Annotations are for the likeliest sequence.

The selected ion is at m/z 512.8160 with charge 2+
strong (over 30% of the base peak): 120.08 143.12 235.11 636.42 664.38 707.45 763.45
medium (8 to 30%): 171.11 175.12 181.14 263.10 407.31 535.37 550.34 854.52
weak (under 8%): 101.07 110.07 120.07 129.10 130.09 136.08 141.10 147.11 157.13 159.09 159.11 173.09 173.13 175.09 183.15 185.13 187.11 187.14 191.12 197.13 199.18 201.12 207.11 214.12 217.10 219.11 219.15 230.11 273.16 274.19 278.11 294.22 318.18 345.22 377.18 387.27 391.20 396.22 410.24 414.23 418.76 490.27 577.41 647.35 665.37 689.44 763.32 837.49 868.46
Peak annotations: 120.08 is immonium F, 143.12 is a2, 707.45 is y6, 636.42 is y5, 854.52 is y7, 171.11 is b2, 181.14 is y1, 535.37 is y4, 407.31 is y3, 318.18 is b3, 191.12 is internal FA-CO, 418.76 is y7-H2O^2+, 219.11 is internal FA, 294.22 is y2, 689.44 is y6-H2O, 837.49 is y7-NH3, 101.07 is immonium Q, 345.22 is y6-H2O^2+, 230.11 is internal TQ, 173.09 is internal AT, 490.27 is b5, 414.23 is internal ATQL
Assignment: GLFATQLIR(+6.02) (confidence 99%)
Modifications: a heavy SILAC label on R9
Chemical formula: C41[13C]6H79N13O12
Calculated mass: 1023.6172 Da
Precursor mass error: +0.2 ppm
Intensity explained: 51%
Cleavages seen: 7 of 8
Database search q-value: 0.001
Protein: Protein-lysine N-trimethyltransferase SMYD5 (SMYD5, Q6GMV2)
Protein positions: 35-43
Organism: Homo sapiens
Neutral mass: 1023.617 Da

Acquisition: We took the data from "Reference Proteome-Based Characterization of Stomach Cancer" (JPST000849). The sample is from Homo sapiens. Experimental condition: strain: SNU-1; material: cells; health: stomach cancer; fraction: fraction 7. Proteins were digested with trypsin. The measurements used Q Exactive as the mass spectrometer and HCD for fragmentation.